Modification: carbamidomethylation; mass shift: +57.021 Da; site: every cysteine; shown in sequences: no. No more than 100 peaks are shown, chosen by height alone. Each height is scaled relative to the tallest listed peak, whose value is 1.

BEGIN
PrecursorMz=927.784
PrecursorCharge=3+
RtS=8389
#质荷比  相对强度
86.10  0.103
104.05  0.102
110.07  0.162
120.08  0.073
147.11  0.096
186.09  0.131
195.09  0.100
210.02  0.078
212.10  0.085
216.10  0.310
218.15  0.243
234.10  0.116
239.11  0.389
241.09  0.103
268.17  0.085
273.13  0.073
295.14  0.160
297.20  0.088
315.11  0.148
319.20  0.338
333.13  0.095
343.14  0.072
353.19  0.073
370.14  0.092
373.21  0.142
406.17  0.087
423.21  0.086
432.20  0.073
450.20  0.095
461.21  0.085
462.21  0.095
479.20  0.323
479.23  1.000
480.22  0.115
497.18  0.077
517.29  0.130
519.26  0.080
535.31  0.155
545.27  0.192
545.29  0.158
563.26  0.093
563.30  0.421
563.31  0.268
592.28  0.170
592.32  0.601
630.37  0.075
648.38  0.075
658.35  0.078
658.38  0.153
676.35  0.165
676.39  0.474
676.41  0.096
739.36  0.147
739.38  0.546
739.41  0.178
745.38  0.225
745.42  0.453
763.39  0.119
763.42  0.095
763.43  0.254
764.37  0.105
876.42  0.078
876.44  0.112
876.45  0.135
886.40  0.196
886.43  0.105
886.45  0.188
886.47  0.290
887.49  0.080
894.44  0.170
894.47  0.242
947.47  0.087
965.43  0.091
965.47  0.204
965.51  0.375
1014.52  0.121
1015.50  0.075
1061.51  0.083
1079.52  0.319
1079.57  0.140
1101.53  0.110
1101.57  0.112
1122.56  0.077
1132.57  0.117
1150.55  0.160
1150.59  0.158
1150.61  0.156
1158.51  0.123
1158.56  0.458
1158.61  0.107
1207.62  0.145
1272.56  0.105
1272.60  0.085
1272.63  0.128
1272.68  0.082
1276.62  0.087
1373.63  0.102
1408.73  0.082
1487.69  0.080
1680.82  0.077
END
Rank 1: HTGPGILSMANAGSNTNGSQFFICTAK [99%]
Cleavages seen: 23 of 26
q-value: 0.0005
Precursor neutral mass: 2780.330 Da
Peak identities: {"147.11": "y1", "218.15": "y2", "319.20": "y3", "479.23": "y4", "592.32": "y5", "739.38": "y6", "886.45": "y7", "1014.52": "y8", "1101.53": "y9", "1158.56": "y10", "1272.60": "y11", "1373.63": "y12", "1487.69": "y13", "239.11": "b2", "450.20": "b5", "563.30": "b6", "676.39": "b7", "763.42": "b8", "894.44": "b9", "965.51": "b10", "1079.52": "b11", "1150.55": "b12", "1207.62": "b13", "1680.82": "b18", "461.21": "y4-H2O", "462.21": "y4-NH3", "432.20": "b5-H2O", "545.27": "b6-H2O", "658.38": "b7-H2O", "745.38": "b8-H2O", "373.21": "b8-H2O++", "876.44": "b9-H2O", "947.47": "b10-H2O", "1061.51": "b11-H2O", "1132.57": "b12-H2O", "1276.62": "b14-H2O", "535.31": "a6", "648.38": "a7", "1122.56": "a12", "186.09": "int(AN)", "212.10": "int(GPG)", "216.10": "int(NT)", "268.17": "int(PGI)", "273.13": "int(TNG)", "295.14": "int(FF)", "315.11": "int(CTA-H2O)", "333.13": "int(CTA)", "423.21": "int(QFF)", "86.10": "imm(L/I)", "104.05": "imm(M)", "110.07": "imm(H)", "120.08": "imm(F)"}

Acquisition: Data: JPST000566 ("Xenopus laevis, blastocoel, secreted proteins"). Biological source: Xenopus laevis. Digest: trypsin.